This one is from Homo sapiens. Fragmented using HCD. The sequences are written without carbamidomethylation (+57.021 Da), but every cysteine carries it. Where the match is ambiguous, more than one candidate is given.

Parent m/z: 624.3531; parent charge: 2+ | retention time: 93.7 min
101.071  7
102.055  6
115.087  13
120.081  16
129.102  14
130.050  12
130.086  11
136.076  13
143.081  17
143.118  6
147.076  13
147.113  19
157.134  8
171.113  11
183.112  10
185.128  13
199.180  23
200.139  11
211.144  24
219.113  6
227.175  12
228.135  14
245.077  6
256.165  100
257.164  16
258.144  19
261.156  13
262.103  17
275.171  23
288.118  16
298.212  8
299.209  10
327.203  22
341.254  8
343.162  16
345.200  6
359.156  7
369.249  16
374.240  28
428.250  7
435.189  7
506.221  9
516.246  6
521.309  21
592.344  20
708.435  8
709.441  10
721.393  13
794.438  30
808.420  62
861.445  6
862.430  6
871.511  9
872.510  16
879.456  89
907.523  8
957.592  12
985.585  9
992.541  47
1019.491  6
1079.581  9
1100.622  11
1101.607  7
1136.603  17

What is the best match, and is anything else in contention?
AAILASEAFVQK (confident, 99%)

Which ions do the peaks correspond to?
{"immonium Q": 101.071, "immonium E": 102.055, "a2": 115.087, "immonium F": 120.081, "y1-H2O": 129.102, "y1-NH3": 130.086, "b2": 143.081, "y1": 147.113, "internal AI-CO": 157.134, "internal AI": 185.128, "internal IL-CO": 199.180, "internal VQ-CO": 200.139, "internal AF": 219.113, "internal IL": 227.175, "internal VQ": 228.135, "b3": 256.165, "y2-NH3": 258.144, "y2": 275.171, "internal ASE": 288.118, "internal AIL": 298.212, "a4": 341.254, "internal ASEA": 359.156, "b4": 369.249, "y3": 374.240, "internal SEAF": 435.189, "y4": 521.309, "y5": 592.344, "y6": 721.393, "y7": 808.420, "y8-H2O": 861.445, "y8-NH3": 862.430, "y8": 879.456, "y9": 992.541}

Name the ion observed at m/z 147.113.
The ion at m/z 147.113 is y1, corresponding to the last residue (K), charge 1+.